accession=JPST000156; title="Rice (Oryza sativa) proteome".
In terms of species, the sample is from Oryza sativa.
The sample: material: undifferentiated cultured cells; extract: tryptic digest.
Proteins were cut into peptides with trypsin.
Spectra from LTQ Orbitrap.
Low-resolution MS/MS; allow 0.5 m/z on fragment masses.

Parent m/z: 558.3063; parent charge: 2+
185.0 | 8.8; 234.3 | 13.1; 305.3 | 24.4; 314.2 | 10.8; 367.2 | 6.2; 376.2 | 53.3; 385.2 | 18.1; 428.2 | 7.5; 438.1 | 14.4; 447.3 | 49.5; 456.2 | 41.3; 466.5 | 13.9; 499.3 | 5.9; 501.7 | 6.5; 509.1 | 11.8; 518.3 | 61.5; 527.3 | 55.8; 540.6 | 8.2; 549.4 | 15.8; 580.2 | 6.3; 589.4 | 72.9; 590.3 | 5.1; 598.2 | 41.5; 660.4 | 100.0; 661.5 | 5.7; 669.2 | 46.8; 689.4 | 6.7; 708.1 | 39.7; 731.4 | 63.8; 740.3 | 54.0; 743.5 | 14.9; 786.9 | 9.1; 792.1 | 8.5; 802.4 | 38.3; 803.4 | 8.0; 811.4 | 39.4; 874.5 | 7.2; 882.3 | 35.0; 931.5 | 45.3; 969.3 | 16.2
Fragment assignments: y2 +SK at 234.3, y3 +A at 305.3, y4 +A at 376.2, y5 +A at 447.3, y6 +A at 518.3, y7 +A at 589.4, y8 +A at 660.4, y9 +A at 731.4, y10 +A at 802.4, y11 +E at 931.5, y11++ at 466.5, y12++ +A at 501.7, b2 +LA at 185.0, b3 +E at 314.2, b4 +A at 385.2, b5 +A at 456.2, b6 +A at 527.3, b7 +A at 598.2, b8 +A at 669.2, b9 +A at 740.3, b10 +A at 811.4, b11 +A at 882.3, b12 +S at 969.3, b4-H2O at 367.2, b5-H2O at 438.1, b6-H2O at 509.1, b7-H2O at 580.2, a5 at 428.2, a6 at 499.3, precursor-H2O++ at 549.4, y7 13C at 590.3, y8 13C at 661.5, y10 13C at 803.4
First choice: LAEAAAAAAAASK (almost certain)
Molecular formula: C47H82N14O17 | Calculated monoisotopic mass: 1114.5982 Da | Explained intensity: 91% | Bond coverage: 12 of 12 | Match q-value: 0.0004 | Organism: Oryza sativa | Precursor neutral mass: 1114.598 Da | Residues whose order the peaks leave open: none